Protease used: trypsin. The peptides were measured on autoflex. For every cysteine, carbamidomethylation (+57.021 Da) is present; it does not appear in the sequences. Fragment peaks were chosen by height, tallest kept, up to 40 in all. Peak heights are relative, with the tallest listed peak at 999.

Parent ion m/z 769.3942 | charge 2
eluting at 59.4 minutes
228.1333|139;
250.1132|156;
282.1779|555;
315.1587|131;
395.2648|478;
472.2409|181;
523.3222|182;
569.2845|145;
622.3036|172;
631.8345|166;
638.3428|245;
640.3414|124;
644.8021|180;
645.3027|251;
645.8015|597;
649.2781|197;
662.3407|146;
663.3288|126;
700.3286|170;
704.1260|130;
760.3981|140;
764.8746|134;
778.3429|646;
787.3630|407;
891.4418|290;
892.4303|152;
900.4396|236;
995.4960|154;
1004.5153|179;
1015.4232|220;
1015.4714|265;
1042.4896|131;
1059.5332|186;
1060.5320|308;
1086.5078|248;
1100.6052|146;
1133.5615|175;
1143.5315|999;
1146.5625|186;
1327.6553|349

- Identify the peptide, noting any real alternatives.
  PLALGADISMYSATK
Confidence in the match: 99%

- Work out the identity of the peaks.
  282.1779 [b3] | 395.2648 [b4] | 523.3222 [b6] | 569.2845 [y5] | 638.3428 [b7] | 700.3286 [y6] | 760.3981 [p-H2O²⁺] | 787.3630 [y7] | 900.4396 [y8] | 1015.4714 [y9] | 1086.5078 [y10] | 1143.5315 [y11] | 1327.6553 [y13]